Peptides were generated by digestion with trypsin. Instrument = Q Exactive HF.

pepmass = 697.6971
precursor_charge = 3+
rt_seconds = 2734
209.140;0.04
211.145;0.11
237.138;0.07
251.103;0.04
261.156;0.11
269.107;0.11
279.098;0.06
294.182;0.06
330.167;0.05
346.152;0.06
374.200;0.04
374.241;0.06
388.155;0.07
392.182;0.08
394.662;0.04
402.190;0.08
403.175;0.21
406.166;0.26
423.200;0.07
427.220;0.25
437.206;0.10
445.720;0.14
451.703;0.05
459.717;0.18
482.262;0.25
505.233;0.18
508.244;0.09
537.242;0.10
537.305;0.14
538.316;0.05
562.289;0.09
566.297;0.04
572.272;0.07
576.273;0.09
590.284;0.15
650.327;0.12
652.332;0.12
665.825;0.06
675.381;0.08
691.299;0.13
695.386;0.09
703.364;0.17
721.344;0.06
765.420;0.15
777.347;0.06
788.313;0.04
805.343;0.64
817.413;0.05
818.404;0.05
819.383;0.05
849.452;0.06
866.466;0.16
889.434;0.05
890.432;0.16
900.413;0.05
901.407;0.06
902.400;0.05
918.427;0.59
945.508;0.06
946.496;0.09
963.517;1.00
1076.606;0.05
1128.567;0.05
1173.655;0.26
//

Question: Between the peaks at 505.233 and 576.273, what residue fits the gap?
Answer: Difference 71.040, in line with alanine (A) (residue mass 71.037).

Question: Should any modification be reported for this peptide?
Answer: No reportable modification.

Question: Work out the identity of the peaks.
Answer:
| m/z | ion |
|---|---|
| 261.16 | y2 +NK |
| 374.24 | y3 +L |
| 537.31 | y4 +Y |
| 652.33 | y5 +D |
| 765.42 | y6 +L |
| 866.47 | y7 +T |
| 963.52 | y8 +P |
| 482.26 | y8++ |
| 1076.61 | y9 +I |
| 1173.66 | y10 +P |
| 269.11 | b2 +MH |
| 406.17 | b3 +H |
| 505.23 | b4 +V |
| 576.27 | b5 +A |
| 691.30 | b6 +D |
| 346.15 | b6++ |
| 805.34 | b7 +N |
| 403.18 | b7++ |
| 918.43 | b8 +I |
| 459.72 | b8++ |
| 508.24 | b9++ +P |
| 1128.57 | b10 +I |
| 945.51 | y8-H2O |
| 946.50 | y8-NH3 |
| 388.16 | b3-H2O |
| 788.31 | b7-NH3 |
| 394.66 | b7-NH3++ |
| 900.41 | b8-H2O |
| 901.41 | b8-NH3 |
| 777.35 | a7 |
| 890.43 | a8 |
| 211.15 | int(IP) |
| 251.10 | int(DY-CO) |
| 279.10 | int(DY) |
| 330.17 | int(TLD) |
| 392.18 | int(LDY) |
| 423.20 | int(HVAD) |
| 427.22 | int(PTLD) |
| 590.28 | int(PTLDY) |
| 703.36 | int(PTLDYL) |

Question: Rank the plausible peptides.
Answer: MHHVADNIPIPTLDYLNK (prob. 99%)

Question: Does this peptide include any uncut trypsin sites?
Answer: None present.

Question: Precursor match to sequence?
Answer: The mass error is +3.6 ppm, as the calculated m/z is 697.6946.

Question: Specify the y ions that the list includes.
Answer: y2, y3, y4, y5, y6, y7, y8, y9 and y10.

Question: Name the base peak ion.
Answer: The ion y8 accounts for m/z 963.517: the last 8 residues (PTLDYLNK), charge 1+.